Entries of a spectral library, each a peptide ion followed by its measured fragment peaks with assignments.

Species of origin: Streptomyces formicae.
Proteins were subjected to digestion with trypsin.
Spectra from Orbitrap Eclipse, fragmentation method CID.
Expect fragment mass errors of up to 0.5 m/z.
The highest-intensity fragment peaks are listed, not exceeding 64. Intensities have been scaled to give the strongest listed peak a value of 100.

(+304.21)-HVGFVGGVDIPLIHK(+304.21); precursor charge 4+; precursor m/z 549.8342
271.1: 3, 294.7: 11 y2++, 299.7: 14 b3++, 300.2: 4,
351.3: 3, 359.2: 22, 359.7: 7, 373.2: 43 b4++,
373.7: 13, 408.8: 30, 409.4: 10, 422.3: 3,
422.8: 57 b5++, 423.3: 20, 442.3: 17 b1+, 451.4: 47 y1+,
452.3: 4 y1+ 13C, 456.3: 15 y5++, 456.7: 6, 479.7: 10 b7++,
480.3: 4, 484.7: 7, 512.9: 40 y6++, 513.4: 13,
514.0: 4, 515.3: 4, 529.3: 11 b8++, 529.9: 6,
541.3: 3 b2+, 570.4: 17, 570.9: 8, 582.7: 6,
583.1: 3, 585.9: 10 y14+++, 586.3: 2, 586.8: 34 b9++,
587.4: 17, 588.3: 18 y2+, 589.4: 4 y2+ 13C, 598.4: 6 b3+,
619.9: 6 y8++, 620.5: 5, 643.4: 10 b10++, 643.9: 6,
644.4: 3, 648.4: 27 y9++, 649.0: 22, 676.9: 100 y10++,
677.6: 80, 681.1: 2, 726.5: 17 y11++, 726.9: 15,
727.5: 4, 745.4: 6 b4+, 748.4: 9 b12++, 749.0: 8,
799.9: 4, 800.5: 4, 804.9: 3, 805.5: 3,
828.5: 6, 829.0: 6, 829.4: 3, 911.6: 4 y5+
Probability correct: 99%

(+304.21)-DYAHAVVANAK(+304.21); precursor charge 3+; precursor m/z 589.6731
371.7: 23, 380.8: 22, 381.3: 11, 396.2: 10 b4++,
431.7: 30 b5++, 432.2: 20, 451.3: 51 y1+, 452.3: 11 y1+ 13C,
481.3: 55 b6++, 481.7: 24, 482.2: 9, 498.3: 41,
498.8: 8, 507.3: 100, 507.9: 26, 522.3: 50 y2+,
523.4: 11 y2+ 13C, 530.8: 59 b7++, 531.3: 40, 554.2: 15,
554.7: 33, 555.1: 45 a2+, 563.6: 11, 566.2: 31,
566.8: 37 b8++, 568.0: 13, 569.3: 22, 573.3: 30,
573.8: 14, 578.2: 19, 580.7: 18, 581.2: 17,
584.1: 90, 602.3: 7, 604.3: 9, 609.7: 7,
618.7: 8, 623.3: 39, 623.8: 61 b9++, 624.2: 19,
624.7: 8, 636.4: 34 y3+, 637.3: 14 y3+ 13C, 658.7: 23,
659.3: 61 b10++, 659.8: 12, 690.4: 11 y4-NH3+, 707.4: 23 y4+,
708.3: 11 y4+ 13C, 755.4: 88, 756.4: 11, 760.3: 9,
769.9: 8, 788.3: 7, 804.3: 6, 804.8: 10,
805.3: 9, 805.9: 29, 806.4: 30 y5+, 806.9: 11,
807.4: 29, 812.4: 7, 1008.6: 26, 1009.6: 7
Probability correct: 99%